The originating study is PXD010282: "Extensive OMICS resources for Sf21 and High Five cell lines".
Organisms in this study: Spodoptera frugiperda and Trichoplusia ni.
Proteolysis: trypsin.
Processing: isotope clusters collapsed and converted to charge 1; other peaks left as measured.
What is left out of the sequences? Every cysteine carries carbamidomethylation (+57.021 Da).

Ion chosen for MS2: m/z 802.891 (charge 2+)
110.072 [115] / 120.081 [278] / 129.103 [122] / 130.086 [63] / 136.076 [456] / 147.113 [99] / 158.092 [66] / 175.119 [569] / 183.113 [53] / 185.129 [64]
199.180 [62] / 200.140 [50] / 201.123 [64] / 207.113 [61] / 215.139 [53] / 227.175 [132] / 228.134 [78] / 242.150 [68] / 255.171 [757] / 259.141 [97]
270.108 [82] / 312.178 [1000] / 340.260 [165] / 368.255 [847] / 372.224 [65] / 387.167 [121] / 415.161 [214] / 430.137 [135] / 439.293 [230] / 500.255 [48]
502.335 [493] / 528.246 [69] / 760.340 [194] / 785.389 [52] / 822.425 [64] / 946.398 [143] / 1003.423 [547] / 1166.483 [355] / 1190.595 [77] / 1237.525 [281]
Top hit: [+27.9949]-LLLAYGGEGFEDHR
Certainty: 0.85
Other contenders: anything else (0.15)
PTMs: formylation on the N-terminus | Molecular formula: C72H105N19O23 | Theoretical neutral mass: 1603.7631 Da | Bonds covered: 8 of 13 | Residues whose order the peaks leave open: L1-L2, G7-E8, G9-D12
Identified fragments:
110.072  immonium H
120.081  immonium F
136.076  immonium Y
158.092  y1-NH3
175.119  y1
185.129  internal-LA
227.175  a2
255.171  b2
312.178  y2
340.260  a3
368.255  b3
439.293  b4
760.340  y6
946.398  y8
1003.423  y9
1166.483  y10
1237.525  y11